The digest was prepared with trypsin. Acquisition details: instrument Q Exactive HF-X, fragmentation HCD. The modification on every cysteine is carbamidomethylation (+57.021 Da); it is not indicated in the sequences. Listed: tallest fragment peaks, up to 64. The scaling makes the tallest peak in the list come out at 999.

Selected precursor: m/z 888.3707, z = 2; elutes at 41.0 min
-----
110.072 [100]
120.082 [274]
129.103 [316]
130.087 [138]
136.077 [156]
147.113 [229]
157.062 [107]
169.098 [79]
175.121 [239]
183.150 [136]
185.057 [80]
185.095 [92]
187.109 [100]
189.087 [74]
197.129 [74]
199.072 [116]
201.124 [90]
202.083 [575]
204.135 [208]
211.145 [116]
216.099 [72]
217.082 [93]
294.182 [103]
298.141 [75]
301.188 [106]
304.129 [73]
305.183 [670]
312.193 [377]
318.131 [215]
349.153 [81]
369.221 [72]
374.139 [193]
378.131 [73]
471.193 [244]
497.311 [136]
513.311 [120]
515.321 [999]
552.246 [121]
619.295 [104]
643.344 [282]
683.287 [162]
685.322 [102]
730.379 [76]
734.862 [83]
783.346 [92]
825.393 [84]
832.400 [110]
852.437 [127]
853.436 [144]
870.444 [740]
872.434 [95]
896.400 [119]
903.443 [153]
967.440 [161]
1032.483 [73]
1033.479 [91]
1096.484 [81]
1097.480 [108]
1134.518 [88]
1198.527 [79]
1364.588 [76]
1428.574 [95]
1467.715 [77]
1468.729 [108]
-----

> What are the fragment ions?
175.121  y1 +R
552.246  y4 +TEM[+15.9949]
683.287  y5 +M
896.400  y7 +NV
967.440  y8 +A
1096.484  y9 +E
202.083  b2 +SN
349.153  b3 +F
832.400  y7-64
903.443  y8-64
1032.483  y9-64
185.057  b2-17
120.082  immonium F
1033.479  y9-64 M+1
1097.480  y9 M+1

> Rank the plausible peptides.
* SNFDDTEANVMTEM[+15.9949]R (probable, 95%)

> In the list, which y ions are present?
y1, y4, y5, y7, y8 and y9.